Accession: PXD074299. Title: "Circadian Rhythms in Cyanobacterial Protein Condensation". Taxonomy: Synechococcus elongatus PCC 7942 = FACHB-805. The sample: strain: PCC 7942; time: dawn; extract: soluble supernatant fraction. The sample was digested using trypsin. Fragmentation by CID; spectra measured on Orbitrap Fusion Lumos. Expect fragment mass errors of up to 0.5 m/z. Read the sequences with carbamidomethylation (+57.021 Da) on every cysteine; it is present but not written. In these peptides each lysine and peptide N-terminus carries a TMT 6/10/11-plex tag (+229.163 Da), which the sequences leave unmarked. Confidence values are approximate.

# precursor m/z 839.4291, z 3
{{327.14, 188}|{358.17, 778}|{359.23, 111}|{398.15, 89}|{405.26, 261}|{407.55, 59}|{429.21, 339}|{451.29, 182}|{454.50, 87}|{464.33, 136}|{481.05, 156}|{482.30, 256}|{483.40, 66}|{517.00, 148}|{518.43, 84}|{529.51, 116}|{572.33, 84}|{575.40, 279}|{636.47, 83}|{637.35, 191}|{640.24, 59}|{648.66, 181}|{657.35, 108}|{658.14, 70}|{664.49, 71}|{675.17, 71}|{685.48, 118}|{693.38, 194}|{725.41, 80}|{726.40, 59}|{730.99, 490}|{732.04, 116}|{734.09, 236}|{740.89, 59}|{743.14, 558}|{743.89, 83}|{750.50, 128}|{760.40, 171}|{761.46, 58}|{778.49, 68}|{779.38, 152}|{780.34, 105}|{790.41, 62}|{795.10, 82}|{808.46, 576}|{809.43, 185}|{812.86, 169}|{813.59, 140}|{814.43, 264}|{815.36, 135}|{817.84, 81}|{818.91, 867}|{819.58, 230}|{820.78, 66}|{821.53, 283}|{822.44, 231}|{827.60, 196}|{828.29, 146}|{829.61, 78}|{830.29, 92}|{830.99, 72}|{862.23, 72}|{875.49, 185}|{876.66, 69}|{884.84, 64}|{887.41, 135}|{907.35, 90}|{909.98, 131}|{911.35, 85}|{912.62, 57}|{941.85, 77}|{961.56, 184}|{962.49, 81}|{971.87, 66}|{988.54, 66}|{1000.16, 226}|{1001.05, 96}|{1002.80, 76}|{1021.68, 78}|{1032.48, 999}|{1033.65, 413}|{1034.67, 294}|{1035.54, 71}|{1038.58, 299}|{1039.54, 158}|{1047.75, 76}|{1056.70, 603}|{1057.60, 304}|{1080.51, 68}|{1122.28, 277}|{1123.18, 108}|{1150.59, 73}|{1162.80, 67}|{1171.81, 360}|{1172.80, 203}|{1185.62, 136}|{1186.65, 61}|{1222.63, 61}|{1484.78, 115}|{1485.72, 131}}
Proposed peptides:
* GGNNLEFAPTTFYDGQGLMVR (prob. 0.90)
PTMs: only the fixed ones
Elemental formula: C109[13C]4H171N28[15N]O34S
Share of listed intensity explained: 41%
Cleavages seen: 13 of 20
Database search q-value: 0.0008
Protein: Extracellular solute-binding protein, family 3 (Synpcc7942_0246, Q31RP1)
Protein positions: 132-152
Neutral mass: 2515.265 Da
Peak assignments: 405.26 [y3] | 518.43 [y4] | 575.40 [y5] | 760.40 [y7] | 875.49 [y8] | 1038.58 [y9] | 1185.62 [y10] | 1484.78 [y13] | 743.14 [y13^2+] | 778.49 [y14^2+] | 572.33 [b4] | 814.43 [b6] | 961.56 [b7] | 1032.48 [b8] | 821.53 [b13^2+] | 1000.16 [b17^2+] | 1056.70 [b18^2+] | 1122.28 [b19^2+] | 1171.81 [b20^2+] | 730.99 [b12-H2O^2+] | 657.35 [b11-H2O^2+ or a5] | 761.46 [y7 isotope] | 815.36 [b6 isotope] | 876.66 [y8 isotope] | 962.49 [b7 isotope] | 1033.65 [b8 isotope] | 1039.54 [y9 isotope] | 1186.65 [y10 isotope] | 1485.72 [y13 isotope]